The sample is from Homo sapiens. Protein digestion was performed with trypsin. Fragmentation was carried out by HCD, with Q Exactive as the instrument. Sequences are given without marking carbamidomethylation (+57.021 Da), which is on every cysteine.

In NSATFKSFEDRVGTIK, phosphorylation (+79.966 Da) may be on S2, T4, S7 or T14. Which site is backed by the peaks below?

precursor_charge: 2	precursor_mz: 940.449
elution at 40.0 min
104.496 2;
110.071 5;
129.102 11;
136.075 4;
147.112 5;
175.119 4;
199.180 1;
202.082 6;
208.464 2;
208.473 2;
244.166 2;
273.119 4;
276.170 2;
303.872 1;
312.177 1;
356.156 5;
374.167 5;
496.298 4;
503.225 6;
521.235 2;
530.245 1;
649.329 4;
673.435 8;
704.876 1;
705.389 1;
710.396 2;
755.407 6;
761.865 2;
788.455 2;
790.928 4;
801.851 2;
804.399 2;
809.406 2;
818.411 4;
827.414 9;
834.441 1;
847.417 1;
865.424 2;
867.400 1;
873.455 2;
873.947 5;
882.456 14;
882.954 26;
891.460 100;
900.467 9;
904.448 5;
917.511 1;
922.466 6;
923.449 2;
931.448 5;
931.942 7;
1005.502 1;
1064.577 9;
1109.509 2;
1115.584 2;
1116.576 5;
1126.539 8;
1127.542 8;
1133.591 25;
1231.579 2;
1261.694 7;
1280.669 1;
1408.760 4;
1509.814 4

Modified at S7: NSATFKS(ph)FEDRVGTIK. b4+ at 374.167, b5+ at 521.235 and b6+ at 649.329 will fit S7 but will not fit T4. S7 fits b2+ at 202.082, b4+ at 374.167 and b6+ at 649.329; the alternative, S2, fails to. The ion evidence from y6+ at 673.435, y7+ at 788.455 and y9+ at 1064.577 matches a modified S7 and not a modification on T14.

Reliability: 0.99
Annotation: 891.460 precursor-H3PO4++, 1133.591 y10-H3PO4+, 129.102 y1-H2O+, 900.467 y8-NH3+, 1064.577 y9+, 673.435 y6+, 1261.694 y11-H3PO4+, 931.942 precursor-NH3++, 503.225 b5-H2O+, 202.082 b2+, 755.407 y13-H3PO4++, 356.156 b4-H2O+, 374.167 b4+, 931.448 precursor-H2O++, 147.112 y1+, 649.329 b6+, 818.411 b15-H3PO4++, 1509.814 y13-H3PO4+, 1408.760 y12-H3PO4+, 273.119 b3+, 790.928 y14-H3PO4++, 276.170 internal FK, 804.399 y13++, 761.865 b14-H3PO4++, 788.455 y7+, 521.235 b5+, 801.851 b14-H2O++, 865.424 b8-H3PO4+, 1231.579 y10+, 867.400 b15++, 834.441 y15-H3PO4++, 704.876 y12-H3PO4++, 917.511 y8+